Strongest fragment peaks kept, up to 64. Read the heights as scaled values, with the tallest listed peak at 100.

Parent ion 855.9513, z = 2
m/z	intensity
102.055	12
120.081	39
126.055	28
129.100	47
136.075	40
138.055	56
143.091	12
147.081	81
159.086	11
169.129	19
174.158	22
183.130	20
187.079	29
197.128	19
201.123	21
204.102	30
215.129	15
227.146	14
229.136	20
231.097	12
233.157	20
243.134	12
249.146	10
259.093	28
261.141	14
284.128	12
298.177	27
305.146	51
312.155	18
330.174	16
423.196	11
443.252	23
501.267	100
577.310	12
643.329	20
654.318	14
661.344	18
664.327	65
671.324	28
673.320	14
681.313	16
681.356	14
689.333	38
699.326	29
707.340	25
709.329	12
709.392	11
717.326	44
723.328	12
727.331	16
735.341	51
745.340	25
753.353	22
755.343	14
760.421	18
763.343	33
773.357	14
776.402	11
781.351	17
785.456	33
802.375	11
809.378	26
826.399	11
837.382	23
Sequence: VTELLGFSTVYPVTGQ, 0.85; else other, 0.15
Modified residues: none
Matched intensity: 28%
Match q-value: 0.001
Precursor neutral mass: 1709.888 Da
Termini: one end was not made by the enzyme
Order not fixed by the main ion series: V1-T2, E3-L4, L5-F7, S8-V10, P12-V13, G15-Q16
Peak identities:
* 204.102 = y2
* 305.146 = y3
* 501.267 = y5
* 664.327 = y6
* 201.123 = b2
* 443.252 = b4
* 760.421 = b7
* 312.155 = b3-H2O
* 298.177 = int(PVT)
* 102.055 = imm(E)
* 120.081 = imm(F)
* 136.075 = imm(Y)

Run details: The proteins had been digested by trypsin.